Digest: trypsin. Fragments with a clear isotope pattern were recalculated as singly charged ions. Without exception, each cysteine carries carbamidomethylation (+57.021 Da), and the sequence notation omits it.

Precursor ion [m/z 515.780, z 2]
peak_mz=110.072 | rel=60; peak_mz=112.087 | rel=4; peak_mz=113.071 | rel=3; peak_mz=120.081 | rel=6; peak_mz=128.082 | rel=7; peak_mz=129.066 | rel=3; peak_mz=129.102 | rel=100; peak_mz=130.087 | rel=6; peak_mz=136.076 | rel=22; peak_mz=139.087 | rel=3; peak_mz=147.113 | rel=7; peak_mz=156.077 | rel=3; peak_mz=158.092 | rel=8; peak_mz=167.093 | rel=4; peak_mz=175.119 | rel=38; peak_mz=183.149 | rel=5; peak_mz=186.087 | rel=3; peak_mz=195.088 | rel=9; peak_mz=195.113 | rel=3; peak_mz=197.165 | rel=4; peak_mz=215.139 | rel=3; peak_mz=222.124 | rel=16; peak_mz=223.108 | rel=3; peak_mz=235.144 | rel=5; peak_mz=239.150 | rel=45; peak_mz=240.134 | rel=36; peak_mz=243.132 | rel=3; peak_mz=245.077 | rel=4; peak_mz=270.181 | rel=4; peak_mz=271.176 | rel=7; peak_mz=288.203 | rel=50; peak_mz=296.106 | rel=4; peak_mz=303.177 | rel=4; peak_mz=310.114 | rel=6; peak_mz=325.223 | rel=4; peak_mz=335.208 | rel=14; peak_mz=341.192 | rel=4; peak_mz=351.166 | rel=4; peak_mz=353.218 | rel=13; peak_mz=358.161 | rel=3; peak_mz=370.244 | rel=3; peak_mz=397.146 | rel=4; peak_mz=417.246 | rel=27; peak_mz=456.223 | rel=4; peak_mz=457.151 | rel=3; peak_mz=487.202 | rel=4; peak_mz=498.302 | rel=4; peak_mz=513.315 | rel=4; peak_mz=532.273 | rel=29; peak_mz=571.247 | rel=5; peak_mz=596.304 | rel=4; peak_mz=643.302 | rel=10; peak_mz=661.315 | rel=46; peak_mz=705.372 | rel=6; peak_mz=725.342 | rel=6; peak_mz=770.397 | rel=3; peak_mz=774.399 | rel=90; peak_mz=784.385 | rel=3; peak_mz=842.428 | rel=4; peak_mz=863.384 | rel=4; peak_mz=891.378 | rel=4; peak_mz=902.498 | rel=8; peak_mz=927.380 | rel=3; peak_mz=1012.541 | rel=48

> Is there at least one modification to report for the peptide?
Nope.

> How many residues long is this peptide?
8 residues in total.

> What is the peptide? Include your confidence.
QKLEDEIR (confidence 99%)

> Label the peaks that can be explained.
m/z 112.09: imm R-NH3
m/z 158.09: y1-NH3
m/z 175.12: y1
m/z 215.14: LE-CO internal
m/z 239.15: b2-H2O
m/z 240.13: b2-NH3
m/z 243.13: LE internal
m/z 245.08: ED internal
m/z 271.18: y2-NH3
m/z 288.20: y2
m/z 353.22: b3-NH3
m/z 358.16: LED internal
m/z 370.24: b3
m/z 417.25: y3
m/z 487.20: LEDE internal
m/z 532.27: y4
m/z 596.30: b5-H2O
m/z 643.30: y5-H2O
m/z 661.32: y5
m/z 725.34: b6-H2O
m/z 774.40: y6
m/z 902.50: y7

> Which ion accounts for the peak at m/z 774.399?
m/z 774.399 is identified as y6, representing the last 6 residues (LEDEIR), charge 1+.

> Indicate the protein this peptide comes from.
Moesin/ezrin/radixin homolog 1 (LOC118268601, A0A9R0EC60, Spodoptera frugiperda), residues 426 to 433 (not unique: other genes encoding it, 4).